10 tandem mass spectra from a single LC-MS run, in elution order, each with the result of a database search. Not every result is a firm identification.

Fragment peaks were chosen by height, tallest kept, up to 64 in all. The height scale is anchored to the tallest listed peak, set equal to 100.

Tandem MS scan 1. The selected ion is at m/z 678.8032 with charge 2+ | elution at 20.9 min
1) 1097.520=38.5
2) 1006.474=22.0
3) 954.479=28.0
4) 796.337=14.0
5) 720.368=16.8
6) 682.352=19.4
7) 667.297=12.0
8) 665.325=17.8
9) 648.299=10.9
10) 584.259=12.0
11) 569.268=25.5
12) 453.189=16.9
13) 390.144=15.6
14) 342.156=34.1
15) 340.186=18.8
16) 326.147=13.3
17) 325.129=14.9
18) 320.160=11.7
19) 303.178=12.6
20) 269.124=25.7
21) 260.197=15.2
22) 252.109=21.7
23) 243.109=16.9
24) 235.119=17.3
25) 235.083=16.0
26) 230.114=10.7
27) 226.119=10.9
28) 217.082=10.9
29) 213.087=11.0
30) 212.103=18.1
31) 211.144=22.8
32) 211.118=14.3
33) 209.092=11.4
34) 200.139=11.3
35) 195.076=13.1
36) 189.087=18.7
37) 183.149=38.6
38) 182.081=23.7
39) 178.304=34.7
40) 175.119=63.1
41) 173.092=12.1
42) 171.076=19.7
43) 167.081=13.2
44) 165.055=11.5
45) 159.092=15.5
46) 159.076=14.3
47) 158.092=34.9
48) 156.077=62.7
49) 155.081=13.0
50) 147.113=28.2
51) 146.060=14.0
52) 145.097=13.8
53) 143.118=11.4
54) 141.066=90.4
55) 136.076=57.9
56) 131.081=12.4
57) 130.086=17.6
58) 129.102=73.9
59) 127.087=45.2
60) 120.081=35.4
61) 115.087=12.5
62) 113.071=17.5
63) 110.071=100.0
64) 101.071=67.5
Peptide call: GTQPLEM[+15.9949]NQWH - toss-up, 60%
Annotated peaks: immonium H (110.071) | b2-H2O+ (141.066) | immonium Q (101.071) | y1+ (156.077) | y2+ (342.156) | b3-H2O+ (269.124) | y8-CH4SO+ (1006.474) | internal-PLE (340.186) | y3-NH3+ (453.189) | internal-M[+15.9949]NQ (390.144) | immonium W (159.092) | b2+ (159.076) | y6-CH4SO+ (796.337) | a2+ (131.081) | y4+ (584.259) | y5-CH4SO+ (667.297)

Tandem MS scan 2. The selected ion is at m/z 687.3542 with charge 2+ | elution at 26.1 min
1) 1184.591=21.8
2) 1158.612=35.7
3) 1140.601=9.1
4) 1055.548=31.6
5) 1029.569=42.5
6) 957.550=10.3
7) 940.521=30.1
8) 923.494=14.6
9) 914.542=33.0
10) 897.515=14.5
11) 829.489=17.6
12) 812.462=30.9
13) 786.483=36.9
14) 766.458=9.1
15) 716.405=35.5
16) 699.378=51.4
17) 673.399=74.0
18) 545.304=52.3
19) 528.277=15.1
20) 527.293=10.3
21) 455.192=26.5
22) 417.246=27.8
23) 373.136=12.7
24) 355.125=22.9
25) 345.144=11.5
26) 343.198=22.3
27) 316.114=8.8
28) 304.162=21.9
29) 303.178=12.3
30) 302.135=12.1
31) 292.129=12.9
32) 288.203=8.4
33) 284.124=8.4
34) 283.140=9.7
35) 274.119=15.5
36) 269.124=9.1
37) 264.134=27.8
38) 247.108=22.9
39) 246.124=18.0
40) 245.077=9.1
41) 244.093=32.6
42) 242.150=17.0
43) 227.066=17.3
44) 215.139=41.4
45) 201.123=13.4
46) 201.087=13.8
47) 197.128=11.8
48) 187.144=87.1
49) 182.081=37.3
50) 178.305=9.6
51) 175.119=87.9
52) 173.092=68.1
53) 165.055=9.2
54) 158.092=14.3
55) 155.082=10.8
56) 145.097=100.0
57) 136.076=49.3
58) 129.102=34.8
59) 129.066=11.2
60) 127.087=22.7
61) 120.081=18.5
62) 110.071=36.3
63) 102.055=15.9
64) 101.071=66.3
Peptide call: TAEDQIK[+43.0058]QLER - very likely, 85%
Annotated peaks: a2+ (145.097) | y1+ (175.119) | b2+ (173.092) | immonium Q (101.071) | y4+ (545.304) | y5-NH3+ (699.378) | y5+ (716.405) | y8-NH3+ (1055.548) | y6-NH3+ (812.462) | y7-NH3+ (940.521) | y3+ (417.246) | internal-EDQ-H2O (355.125) | y2+ (304.162) | y9-NH3+ (1184.591) | y6+ (829.489) | immonium E (102.055) | y4-NH3+ (528.277) | y1-NH3+ (158.092) | internal-EDQ (373.136) | b3+ (302.135) | b2-H2O+ (155.082) | y4-H2O+ (527.293) | y7+ (957.550) | internal-AED (316.114) | b3-H2O+ (284.124)

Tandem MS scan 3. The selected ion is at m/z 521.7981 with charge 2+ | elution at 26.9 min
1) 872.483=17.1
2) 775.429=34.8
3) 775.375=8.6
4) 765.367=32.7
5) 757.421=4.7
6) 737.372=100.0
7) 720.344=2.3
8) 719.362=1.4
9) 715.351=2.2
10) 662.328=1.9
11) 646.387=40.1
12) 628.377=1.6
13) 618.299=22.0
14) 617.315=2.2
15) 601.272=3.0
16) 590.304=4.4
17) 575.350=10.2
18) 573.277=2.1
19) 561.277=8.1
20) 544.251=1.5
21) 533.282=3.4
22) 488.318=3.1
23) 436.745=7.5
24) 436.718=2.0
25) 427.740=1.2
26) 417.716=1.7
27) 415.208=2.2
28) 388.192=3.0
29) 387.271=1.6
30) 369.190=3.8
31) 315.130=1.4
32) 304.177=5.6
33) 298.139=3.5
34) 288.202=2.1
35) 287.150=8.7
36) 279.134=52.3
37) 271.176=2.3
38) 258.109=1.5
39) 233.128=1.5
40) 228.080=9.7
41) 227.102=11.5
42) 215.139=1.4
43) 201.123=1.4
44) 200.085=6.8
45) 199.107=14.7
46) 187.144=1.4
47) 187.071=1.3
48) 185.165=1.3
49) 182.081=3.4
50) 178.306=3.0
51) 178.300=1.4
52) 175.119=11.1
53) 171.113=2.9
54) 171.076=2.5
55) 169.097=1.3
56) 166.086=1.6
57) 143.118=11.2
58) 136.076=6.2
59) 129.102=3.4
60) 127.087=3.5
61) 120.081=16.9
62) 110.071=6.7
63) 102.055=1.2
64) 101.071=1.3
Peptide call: GIPEASTVLR - near certain, 99%
Annotated peaks: y6+ (646.387) | y7+ (775.429) | y8+ (872.483) | internal-PE-CO (199.107) | internal-PE (227.102) | a2+ (143.118) | y1+ (175.119) | y5+ (575.350) | y8++ (436.745) | y7-H2O+ (757.421) | internal-PEA (298.139) | y4+ (488.318) | b2+ (171.113) | y2-NH3+ (271.176) | y2+ (288.202) | y3+ (387.271) | y6-H2O+ (628.377) | internal-TV (201.123) | immonium E (102.055) | y8-H2O++ (427.740)

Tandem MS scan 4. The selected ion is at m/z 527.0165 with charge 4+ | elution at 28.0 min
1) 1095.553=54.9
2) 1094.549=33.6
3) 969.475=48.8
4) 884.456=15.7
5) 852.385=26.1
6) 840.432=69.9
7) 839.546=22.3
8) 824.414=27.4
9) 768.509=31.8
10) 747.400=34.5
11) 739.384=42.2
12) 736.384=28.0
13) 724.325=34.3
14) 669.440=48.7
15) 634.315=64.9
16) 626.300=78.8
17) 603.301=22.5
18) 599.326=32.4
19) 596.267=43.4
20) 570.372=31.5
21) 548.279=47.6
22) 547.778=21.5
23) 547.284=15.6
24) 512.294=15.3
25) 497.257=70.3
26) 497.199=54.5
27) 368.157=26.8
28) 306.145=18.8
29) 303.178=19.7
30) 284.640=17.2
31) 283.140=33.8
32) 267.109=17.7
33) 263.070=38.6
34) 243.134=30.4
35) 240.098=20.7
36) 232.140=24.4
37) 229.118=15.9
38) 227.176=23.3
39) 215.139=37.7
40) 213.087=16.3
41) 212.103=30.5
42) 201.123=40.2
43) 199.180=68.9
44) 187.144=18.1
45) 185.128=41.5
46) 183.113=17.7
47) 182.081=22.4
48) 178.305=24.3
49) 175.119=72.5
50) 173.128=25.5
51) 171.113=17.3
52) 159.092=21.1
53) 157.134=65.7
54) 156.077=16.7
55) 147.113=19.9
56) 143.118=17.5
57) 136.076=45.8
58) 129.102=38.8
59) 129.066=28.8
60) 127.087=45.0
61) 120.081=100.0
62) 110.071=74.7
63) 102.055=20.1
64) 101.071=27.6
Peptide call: TEHEVQQVALETLEGHQR isolated at M+1 - near certain, 99%
Annotated peaks: y5+ (626.300) | immonium H (110.071) | y1+ (175.119) | y4+ (497.257) | y7+ (840.432) | b4+ (497.199) | y8+ (969.475) | b5+ (596.267) | y6+ (739.384) | b6+ (724.325) | immonium Q (101.071) | b3+ (368.157) | b7+ (852.385) | b4-H2O++ (240.098) | immonium E (102.055) | y2+ (303.178) | b2-H2O+ (213.087)

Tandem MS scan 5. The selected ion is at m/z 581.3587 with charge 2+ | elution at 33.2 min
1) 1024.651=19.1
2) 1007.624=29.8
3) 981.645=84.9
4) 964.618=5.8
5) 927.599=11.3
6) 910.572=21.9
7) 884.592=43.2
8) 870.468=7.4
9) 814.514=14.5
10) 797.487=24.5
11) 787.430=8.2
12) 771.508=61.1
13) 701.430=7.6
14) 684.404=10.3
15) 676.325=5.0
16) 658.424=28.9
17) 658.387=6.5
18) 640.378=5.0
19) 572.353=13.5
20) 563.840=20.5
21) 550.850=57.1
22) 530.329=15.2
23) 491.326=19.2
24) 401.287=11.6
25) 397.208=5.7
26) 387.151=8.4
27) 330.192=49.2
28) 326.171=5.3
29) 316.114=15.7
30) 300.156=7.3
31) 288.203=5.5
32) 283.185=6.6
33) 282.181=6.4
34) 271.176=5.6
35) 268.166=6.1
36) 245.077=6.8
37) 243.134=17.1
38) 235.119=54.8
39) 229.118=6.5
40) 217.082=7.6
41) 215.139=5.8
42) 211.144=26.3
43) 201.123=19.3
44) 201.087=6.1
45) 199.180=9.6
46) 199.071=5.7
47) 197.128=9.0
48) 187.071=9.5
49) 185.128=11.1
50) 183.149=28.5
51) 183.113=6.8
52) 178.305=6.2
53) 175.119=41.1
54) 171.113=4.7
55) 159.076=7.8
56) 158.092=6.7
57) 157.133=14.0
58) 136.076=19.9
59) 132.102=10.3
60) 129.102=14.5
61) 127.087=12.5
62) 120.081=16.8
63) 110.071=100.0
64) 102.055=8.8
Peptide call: HPLIK[+43.0058]ELLR - very likely, 90%
Annotated peaks: immonium H (110.071) | b2+ (235.119) | b3-H2O+ (330.192) | y1+ (175.119) | y8-NH3+ (1007.624) | y6-NH3+ (797.487) | y7-NH3+ (910.572) | y8+ (1024.651) | y4+ (530.329) | y6+ (814.514) | prec-H2O++ (572.353) | y3+ (401.287) | y7+ (927.599) | y5-NH3+ (684.404) | immonium E (102.055) | y5+ (701.430) | y1-NH3+ (158.092) | y2-NH3+ (271.176) | y2+ (288.203)

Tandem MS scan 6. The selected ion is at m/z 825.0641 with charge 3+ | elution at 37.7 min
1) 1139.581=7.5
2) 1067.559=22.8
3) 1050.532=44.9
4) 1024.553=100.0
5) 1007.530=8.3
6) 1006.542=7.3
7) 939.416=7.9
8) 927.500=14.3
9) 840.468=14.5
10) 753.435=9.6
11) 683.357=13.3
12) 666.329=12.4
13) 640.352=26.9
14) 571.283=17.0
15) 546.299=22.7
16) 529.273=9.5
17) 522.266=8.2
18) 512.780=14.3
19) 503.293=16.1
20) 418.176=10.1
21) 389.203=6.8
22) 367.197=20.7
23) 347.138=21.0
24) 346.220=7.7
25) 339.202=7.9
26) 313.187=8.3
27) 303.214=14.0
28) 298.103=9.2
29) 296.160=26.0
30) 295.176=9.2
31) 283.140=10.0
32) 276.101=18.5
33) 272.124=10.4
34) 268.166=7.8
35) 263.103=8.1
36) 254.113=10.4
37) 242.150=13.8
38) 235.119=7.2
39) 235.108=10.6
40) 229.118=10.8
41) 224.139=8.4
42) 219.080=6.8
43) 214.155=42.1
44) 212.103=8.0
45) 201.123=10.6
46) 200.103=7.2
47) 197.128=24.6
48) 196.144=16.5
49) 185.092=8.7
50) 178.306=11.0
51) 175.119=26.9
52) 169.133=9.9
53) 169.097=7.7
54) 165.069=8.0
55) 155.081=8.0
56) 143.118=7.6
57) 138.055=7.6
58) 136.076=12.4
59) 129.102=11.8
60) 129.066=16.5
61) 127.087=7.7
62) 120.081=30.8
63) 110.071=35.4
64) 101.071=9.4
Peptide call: unassigned

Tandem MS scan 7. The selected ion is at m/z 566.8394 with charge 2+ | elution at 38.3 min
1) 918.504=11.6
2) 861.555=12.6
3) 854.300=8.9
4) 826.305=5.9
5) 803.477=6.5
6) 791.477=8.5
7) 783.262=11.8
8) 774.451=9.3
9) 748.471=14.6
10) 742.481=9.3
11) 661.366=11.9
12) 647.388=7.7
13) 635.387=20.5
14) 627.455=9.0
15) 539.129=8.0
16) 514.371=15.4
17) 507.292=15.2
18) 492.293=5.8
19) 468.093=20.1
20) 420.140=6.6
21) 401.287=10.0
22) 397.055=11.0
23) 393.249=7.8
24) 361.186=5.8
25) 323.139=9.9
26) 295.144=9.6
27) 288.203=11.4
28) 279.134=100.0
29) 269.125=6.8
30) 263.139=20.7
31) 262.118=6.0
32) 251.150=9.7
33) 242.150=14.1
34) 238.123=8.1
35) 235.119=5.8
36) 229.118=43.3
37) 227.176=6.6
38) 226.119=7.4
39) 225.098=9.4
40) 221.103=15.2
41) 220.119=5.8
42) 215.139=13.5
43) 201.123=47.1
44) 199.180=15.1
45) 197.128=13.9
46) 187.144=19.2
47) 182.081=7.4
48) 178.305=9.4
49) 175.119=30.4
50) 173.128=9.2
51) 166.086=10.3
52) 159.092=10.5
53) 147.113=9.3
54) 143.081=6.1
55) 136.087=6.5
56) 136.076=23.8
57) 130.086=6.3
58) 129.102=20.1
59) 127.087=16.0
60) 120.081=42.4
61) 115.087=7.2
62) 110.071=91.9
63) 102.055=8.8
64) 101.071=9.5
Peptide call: VEIIK[+43.0058]NFVK - likely, 65%; alternatively [+43.0058]-VEIIKNFVK - long shot, 10%
Same sequence; the site is what is uncertain.
Annotated peaks (first sequence): a2+ (201.123) | b2+ (229.118) | immonium F (120.081) | y1-H2O+ (129.102) | y4+ (507.292) | y5-NH3+ (661.366) | y1+ (147.113) | y6-NH3+ (774.451) | immonium E (102.055) | y6+ (791.477) | y3+ (393.249) | y1-NH3+ (130.086) | internal-NFV (361.186)

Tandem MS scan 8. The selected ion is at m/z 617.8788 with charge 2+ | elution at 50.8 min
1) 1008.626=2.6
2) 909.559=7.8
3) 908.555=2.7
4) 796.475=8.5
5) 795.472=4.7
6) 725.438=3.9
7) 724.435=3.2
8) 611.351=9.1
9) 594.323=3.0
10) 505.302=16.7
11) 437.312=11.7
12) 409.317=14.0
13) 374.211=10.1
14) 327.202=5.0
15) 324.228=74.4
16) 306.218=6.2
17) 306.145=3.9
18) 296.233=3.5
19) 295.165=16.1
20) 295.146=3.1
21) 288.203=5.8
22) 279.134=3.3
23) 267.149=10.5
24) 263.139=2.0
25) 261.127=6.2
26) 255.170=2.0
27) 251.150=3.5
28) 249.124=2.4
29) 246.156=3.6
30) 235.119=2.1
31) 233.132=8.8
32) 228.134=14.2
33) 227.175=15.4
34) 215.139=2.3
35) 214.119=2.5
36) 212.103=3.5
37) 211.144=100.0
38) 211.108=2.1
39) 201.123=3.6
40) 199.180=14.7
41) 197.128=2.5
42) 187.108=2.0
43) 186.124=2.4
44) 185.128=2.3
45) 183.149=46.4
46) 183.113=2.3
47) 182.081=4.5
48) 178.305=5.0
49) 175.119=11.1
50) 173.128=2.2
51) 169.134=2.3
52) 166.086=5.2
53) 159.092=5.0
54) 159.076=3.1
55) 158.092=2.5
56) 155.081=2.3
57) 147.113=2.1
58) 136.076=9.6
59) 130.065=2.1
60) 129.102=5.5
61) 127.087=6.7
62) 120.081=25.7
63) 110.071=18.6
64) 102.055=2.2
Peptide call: INVLALPPEIR - very likely, 90%
Annotated peaks: b2+ (228.134) | y1+ (175.119) | y5+ (611.351) | y2+ (288.203) | b3+ (327.202) | y7+ (795.472) | y6+ (724.435) | y5-NH3+ (594.323) | y8+ (908.555) | y1-NH3+ (158.092) | immonium E (102.055) | b2-NH3+ (211.108)

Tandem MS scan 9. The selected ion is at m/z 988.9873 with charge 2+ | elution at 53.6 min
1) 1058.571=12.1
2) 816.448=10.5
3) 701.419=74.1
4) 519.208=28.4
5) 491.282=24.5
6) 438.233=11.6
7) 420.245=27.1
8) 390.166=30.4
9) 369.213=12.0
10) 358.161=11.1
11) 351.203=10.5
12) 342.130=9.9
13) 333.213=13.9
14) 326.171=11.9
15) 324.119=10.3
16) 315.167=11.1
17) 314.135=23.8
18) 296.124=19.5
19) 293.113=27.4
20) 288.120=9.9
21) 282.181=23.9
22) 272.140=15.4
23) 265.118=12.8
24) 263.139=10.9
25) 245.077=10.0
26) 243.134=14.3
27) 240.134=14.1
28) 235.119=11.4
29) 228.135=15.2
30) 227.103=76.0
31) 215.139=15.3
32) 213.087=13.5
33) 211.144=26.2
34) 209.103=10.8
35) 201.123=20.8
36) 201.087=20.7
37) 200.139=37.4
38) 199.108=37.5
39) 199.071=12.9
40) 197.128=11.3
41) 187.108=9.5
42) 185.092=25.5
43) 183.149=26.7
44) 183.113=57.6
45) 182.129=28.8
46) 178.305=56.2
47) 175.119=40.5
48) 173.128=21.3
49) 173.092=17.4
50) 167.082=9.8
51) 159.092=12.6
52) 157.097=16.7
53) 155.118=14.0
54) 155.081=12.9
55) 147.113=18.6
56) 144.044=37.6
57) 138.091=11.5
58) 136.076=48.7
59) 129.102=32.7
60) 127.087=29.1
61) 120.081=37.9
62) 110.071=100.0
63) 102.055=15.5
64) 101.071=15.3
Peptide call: AESPEYEILEDPLASSVK - near certain, 99%
Annotated peaks: y7+ (701.419) | immonium Y (136.076) | y1-H2O+ (129.102) | y4+ (420.245) | y5+ (491.282) | b2+ (201.087) | y1+ (147.113) | a2+ (173.092) | immonium E (102.055) | y3+ (333.213) | y10+ (1058.571) | y8+ (816.448) | b3+ (288.120)

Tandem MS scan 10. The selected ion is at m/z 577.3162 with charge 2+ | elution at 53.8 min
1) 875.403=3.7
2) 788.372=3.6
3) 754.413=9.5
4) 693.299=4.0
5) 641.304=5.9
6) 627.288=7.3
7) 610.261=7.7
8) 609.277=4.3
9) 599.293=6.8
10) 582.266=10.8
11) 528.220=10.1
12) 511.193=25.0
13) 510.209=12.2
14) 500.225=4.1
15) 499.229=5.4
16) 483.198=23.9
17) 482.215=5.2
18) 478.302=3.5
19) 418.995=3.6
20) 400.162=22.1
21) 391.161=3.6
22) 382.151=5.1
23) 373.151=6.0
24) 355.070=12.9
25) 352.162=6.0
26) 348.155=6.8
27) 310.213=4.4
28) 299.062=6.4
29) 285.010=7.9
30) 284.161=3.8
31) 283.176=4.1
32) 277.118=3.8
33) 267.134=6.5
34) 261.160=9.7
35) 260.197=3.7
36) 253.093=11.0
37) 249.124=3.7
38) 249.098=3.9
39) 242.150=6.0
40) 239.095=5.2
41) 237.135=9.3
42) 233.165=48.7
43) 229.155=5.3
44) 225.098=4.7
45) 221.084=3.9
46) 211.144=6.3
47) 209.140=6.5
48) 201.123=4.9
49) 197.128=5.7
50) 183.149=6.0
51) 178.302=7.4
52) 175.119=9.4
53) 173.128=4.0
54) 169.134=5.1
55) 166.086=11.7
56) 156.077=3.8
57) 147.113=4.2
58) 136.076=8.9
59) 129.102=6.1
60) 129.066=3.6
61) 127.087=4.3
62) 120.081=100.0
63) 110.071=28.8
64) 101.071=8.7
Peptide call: AGGTLFEAFLK - toss-up, 55%
Annotated peaks: immonium F (120.081) | y6+ (754.413) | a2+ (101.071) | internal-FEA (348.155) | y1-H2O+ (129.102) | y1+ (147.113) | y2+ (260.197) | b2+ (129.066) | y4+ (478.302)

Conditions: Organism(s): Scylla paramamosain. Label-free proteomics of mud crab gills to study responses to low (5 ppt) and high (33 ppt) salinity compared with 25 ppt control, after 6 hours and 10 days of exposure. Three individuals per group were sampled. Protein cleavage by trypsin. MS/MS on Orbitrap Fusion Lumos, fragmentation by HCD.